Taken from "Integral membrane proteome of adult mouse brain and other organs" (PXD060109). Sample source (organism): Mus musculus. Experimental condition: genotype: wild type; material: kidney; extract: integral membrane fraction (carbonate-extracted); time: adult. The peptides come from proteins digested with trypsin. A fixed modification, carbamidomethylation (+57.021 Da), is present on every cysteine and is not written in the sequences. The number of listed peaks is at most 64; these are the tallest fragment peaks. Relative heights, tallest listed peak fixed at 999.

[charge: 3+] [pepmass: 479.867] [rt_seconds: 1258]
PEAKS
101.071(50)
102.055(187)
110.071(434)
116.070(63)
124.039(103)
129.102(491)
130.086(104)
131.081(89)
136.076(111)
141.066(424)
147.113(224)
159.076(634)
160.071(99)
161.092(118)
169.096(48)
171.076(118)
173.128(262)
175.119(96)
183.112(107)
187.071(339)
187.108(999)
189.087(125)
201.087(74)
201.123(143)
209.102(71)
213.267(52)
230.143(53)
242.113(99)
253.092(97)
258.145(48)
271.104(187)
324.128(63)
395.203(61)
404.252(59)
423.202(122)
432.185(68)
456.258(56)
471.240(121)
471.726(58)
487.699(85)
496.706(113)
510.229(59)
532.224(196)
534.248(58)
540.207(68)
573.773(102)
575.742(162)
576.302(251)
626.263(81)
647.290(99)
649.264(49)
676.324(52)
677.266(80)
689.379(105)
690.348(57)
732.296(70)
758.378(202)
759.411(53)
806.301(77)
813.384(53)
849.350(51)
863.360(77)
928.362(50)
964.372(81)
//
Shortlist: {"GETSAESEHDAHPA": "99%"}
Mods: none | Share of listed intensity explained: 42% | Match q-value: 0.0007 | Observed mass: 1436.579 Da
Fragment assignments:
102.055	imm(E)
110.071	imm(H)
159.076	a2
169.096	y2-H2O
187.071	b2
187.108	y2
324.128	HDA internal
395.203	y4
432.185	y8++
487.699	y9-H2O++
496.706	y9++
510.229	y5
532.224	y10++
575.742	y11++
626.263	y12++
647.290	y6
863.360	y8
928.362	b9